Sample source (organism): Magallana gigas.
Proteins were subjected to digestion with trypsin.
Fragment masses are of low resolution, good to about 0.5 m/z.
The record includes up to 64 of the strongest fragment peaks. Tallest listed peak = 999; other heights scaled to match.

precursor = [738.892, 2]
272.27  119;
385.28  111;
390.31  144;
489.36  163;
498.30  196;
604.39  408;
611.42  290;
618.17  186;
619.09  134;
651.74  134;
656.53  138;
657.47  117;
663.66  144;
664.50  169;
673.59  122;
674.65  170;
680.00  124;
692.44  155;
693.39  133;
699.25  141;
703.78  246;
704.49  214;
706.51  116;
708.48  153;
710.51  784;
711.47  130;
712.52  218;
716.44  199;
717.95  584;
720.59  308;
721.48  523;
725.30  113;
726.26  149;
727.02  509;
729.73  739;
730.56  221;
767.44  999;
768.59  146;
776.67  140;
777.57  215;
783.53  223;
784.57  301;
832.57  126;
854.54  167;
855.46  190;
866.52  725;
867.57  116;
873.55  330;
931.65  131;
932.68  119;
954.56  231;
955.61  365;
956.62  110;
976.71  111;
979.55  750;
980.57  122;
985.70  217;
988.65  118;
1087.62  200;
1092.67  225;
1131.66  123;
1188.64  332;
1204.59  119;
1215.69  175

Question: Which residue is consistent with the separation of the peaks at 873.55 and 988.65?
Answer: The distance between the peaks is 115.10, which fits the residue mass of aspartate (D), 115.03.

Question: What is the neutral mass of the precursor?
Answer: By the relation M = (m/z − 1.00728) × 2, M is 1475.769 Da.

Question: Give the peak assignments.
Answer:
y(3)+ +TNR	390.31
y(4)+ +V	489.36
y(5)+ +D	604.39
y(6)+ +Y	767.44
y(7)+ +V	866.52
y(8)+ +L	979.55
y(9)+ +I	1092.67
b(5)+	385.28
b(6)+ +I	498.30
b(7)+ +L	611.42
b(8)+ +V	710.51
b(9)+ +Y	873.55
b(10)+ +D	988.65
b(11)+ +V	1087.62
b(12)+ +T	1188.64
b(8)-H2O+	692.44
b(9)-H2O+	855.46
precursor-H2O++	729.73
b(8)+ M+1	711.47
y(6)+ M+1	768.59
y(7)+ M+1	867.57
y(8)+ M+1	980.57

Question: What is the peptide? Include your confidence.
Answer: GAQGAILVYDVTNR
Confidence in the match: 99%

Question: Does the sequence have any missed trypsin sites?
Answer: No missed cleavages.

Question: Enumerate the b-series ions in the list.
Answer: b5, b6, b7, b8, b9, b10, b11 and b12.

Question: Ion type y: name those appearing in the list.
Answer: y3, y4, y5, y6, y7, y8 and y9.

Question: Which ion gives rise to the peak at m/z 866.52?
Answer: For m/z 866.52, the assignment is y(7)+: the last 7 residues (VYDVTNR), charge 1+.